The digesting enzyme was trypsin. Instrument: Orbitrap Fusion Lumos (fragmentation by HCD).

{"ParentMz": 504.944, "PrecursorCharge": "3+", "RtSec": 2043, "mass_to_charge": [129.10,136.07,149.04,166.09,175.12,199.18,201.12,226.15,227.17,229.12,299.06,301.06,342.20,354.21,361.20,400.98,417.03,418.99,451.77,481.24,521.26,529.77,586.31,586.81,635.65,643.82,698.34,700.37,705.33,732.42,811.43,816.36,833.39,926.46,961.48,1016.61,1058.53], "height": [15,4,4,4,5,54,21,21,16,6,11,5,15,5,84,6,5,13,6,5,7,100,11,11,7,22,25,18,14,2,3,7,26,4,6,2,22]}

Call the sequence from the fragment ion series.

The precursor at m/z 504.944 with charge 3+ has a neutral mass of 1511.810 Da.

In the y series, reading runs from the C-terminus and begins at water plus a proton (19.018):
y1 175.12: +156.10 = R
y2 361.20: +186.08 = W
y? 705.33: +344.13 = an unassigned stretch
y? 833.39: +128.06 = Q
y? 961.48: +128.09 = K
y? 1058.53: +97.05 = P
What is left from the last y ion to MH+: 454.29 = an unassigned stretch

In the b series, reading runs from the N-terminus and begins at a proton (1.007):
b2 227.17: +226.16 = tentatively L/I + L/I
b3 342.20: +115.03 = D

Given the precursor mass, the b ion at 342.20 and the y ion at 1058.53 break bonds that are 113.09 apart: L/I

So far the sequence reads <226.16>DLPKQ<344.13>WR, with masses in place of the unread parts. Mass does not tell L from I, so L stands for either.

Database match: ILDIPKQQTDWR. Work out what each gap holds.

IL weighs 226.168, for the gap of 226.16.
QTD weighs 344.133, for the gap of 344.13.
Calculated mass 1511.810 Da; observed 1511.810 Da.

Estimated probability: 0.99
Interpreted peaks: 529.77 is y8++ | 361.20 is y2 | 199.18 is a2 | 833.39 is y6 | 698.34 is int. PKQQTD | 1058.53 is y8 | 643.82 is y10++ | 226.15 is int. PK | 201.12 is int. LD-CO | 700.37 is y11++ | 227.17 is b2 | 342.20 is b3 | 705.33 is y5 | 586.81 is y9++ isotope | 586.31 is y9++ | 521.26 is y8-NH3++ | 816.36 is y6-NH3 | 961.48 is y7 | 229.12 is int. LD | 481.24 is y7++ | 354.21 is int. PKQ | 175.12 is y1